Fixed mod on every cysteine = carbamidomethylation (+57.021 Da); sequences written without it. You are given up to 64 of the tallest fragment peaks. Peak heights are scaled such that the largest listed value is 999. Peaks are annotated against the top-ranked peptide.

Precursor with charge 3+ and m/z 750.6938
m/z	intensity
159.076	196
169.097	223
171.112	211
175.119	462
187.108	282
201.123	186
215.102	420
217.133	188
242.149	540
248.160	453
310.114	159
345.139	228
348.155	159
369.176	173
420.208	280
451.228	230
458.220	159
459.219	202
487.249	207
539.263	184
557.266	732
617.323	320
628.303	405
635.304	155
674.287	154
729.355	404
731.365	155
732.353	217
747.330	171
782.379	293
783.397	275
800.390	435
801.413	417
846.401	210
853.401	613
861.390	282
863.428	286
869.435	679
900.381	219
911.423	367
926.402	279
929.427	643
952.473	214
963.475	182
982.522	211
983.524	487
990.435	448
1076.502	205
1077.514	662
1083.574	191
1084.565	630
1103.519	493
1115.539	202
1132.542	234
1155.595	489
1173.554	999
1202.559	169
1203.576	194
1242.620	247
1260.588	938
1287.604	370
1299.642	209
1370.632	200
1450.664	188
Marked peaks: 248.160: y2 | 420.208: y4 | 557.266: y5 | 628.303: y6 | 729.355: y7 | 800.390: y8 | 929.427: y9 | 1076.502: y10 | 1173.554: y11 | 1287.604: y12 | 215.102: b2 | 963.475: b9 | 1077.514: b10 | 539.263: b10^2 | 1450.664: b13 | 782.379: y8-H2O | 911.423: y9-H2O | 635.304: y12-H2O^2 | 783.397: b8-NH3 | 187.108: a2 | 242.149: int GAL | 310.114: int HGD | 345.139: int DTGA | 348.155: int FEA
Proposed peptide: VDTGALDKYNPFEATAHGDTK, very high
Theoretical neutral mass: 2249.0600 Da; Error: -0.2 ppm; Bonds covered: 11 of 20; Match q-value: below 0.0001; From protein: Secretory carrier-associated membrane protein (G4VH48); Residues: 26-46

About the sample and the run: This sample is of Schistosoma mansoni origin. Digestion was done with trypsin.